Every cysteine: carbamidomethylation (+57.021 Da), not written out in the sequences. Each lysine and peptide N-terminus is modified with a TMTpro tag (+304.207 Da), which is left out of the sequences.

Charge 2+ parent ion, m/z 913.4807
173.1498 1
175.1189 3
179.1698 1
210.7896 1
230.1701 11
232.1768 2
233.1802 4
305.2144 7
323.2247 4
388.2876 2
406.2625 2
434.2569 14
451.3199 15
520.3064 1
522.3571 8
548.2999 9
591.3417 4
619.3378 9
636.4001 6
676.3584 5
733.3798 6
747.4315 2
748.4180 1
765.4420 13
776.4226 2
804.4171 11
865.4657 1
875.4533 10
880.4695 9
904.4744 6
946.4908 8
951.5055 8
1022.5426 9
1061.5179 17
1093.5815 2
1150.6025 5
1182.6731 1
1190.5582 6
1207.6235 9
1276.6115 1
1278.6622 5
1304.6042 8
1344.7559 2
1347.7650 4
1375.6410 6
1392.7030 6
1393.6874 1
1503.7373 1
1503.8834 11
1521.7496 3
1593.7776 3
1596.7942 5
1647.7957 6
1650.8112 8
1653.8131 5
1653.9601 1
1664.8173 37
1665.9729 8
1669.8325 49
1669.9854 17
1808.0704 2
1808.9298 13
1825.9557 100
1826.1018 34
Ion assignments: cleaved tag = 305.21; a1 = 406.26; b1 = 434.26; y1 = 451.32; a2 = 520.31; y2 = 522.36; b2 = 548.30; a3 = 591.34; b3 = 619.34; y3 = 636.40; b4 = 676.36; b5 = 733.38; y4-18 = 747.43; y4-17 = 748.42; y4 = 765.44; a6 = 776.42; b6 = 804.42; b7 = 875.45; y5 = 880.47; parent-18(2+) = 904.47; b8 = 946.49; y6 = 951.51; y7 = 1022.54; b9 = 1061.52; y8 = 1093.58; y9 = 1150.60; b10 = 1190.56; y10 = 1207.62; a11 = 1276.61; y11 = 1278.66; b11 = 1304.60; b12 = 1375.64; y12 = 1392.70; parent = 1825.96
Candidate peptides: {"ENAGGAAADENAK": "99%"}
Modifications: only the fixed ones; Formula: C63[13C]14H126N18[15N]4O28; Precursor error: +0.3 ppm; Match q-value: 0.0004; Precursor neutral mass: 1824.947 Da; Residues whose order the peaks leave open: none

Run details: The origin of the sample is Python bivittatus. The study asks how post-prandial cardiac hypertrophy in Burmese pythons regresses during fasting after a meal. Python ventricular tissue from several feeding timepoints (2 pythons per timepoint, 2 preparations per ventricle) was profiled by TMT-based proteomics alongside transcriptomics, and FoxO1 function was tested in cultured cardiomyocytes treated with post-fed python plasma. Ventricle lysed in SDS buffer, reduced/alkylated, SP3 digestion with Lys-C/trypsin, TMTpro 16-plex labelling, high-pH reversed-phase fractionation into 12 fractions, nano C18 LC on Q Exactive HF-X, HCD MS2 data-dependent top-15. The sample: material: heart ventricle tissue; mixed: pooled feeding timepoints (TMT multiplex). The proteins underwent trypsin digestion. Note that the instrument was Q Exactive HF-X. The peak lists were processed by MaxQuant, which moves fragments of known charge to their 1+ m/z.